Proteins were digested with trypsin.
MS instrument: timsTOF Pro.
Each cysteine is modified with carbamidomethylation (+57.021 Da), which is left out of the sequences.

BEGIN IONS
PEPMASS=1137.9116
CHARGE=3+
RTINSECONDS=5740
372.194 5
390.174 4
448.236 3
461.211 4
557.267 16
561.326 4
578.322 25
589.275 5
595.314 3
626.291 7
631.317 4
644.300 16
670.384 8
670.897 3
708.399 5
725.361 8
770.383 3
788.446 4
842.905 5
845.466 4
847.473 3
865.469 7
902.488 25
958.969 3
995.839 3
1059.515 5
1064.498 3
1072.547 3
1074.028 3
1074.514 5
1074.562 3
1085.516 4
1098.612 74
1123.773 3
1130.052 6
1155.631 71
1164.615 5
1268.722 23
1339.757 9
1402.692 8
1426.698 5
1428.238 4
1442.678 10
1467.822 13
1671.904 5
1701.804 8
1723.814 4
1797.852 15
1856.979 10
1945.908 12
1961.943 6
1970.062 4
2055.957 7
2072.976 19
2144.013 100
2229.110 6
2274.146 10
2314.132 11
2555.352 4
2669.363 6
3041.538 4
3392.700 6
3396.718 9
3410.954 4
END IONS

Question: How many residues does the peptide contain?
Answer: 33 amino acid residues.

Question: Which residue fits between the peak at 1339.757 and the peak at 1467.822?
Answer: The gap comes to 128.065. The residue that fits is glutamine (Q), residue mass 128.059.

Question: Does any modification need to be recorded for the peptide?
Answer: Yes. Modification(s): cyclisation to pyroglutamate on the N-terminus.

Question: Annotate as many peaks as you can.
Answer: [(448.236, "y(4)"), (561.326, "y(5) +L"), (788.446, "y(7) +QV"), (845.466, "y(8) +G"), (902.488, "y(9) +G"), (1098.612, "y(11) +PV"), (1155.631, "y(12) +G"), (578.322, "y(12)(2+)"), (1268.722, "y(13) +I"), (1339.757, "y(14) +A"), (670.384, "y(14)(2+)"), (1467.822, "y(15) +Q"), (1671.904, "y(17) +GF"), (1856.979, "y(19) +QG"), (1970.062, "y(20) +L"), (2669.363, "y(26)"), (1428.238, "y(28)(2+) +SV"), (372.194, "b(3) +(pyro)-QFL"), (557.267, "b(5) +GQ"), (644.300, "b(6) +S"), (1085.516, "b(10)"), (1442.678, "b(13) +HGY"), (1797.852, "b(17)"), (2072.976, "b(19) +FQ"), (2144.013, "b(20) +A"), (2314.132, "b(22) +IG"), (626.291, "b(6)-H2O"), (725.361, "b(7)-H2O"), (1723.814, "b(16)-NH3"), (2055.957, "b(19)-NH3"), (390.174, "int. QGGF")]

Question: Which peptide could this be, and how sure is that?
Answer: (pyro)-QFLGQSVDNLHGYLQGGFQAIGPVGGQVLEATK
P(correct): 99%
Lower-ranked matches: none in contention

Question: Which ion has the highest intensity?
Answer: m/z 2144.013 is assigned as b(20), that is, the first 20 residues (QFLGQSVDNLHGYLQGGFQA), charge 1+.

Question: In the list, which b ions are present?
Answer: b3, b5, b6, b10, b13, b17, b19, b20 and b22.

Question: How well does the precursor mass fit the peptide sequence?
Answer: A theoretical m/z of 1137.9159 puts the error at -3.8 ppm.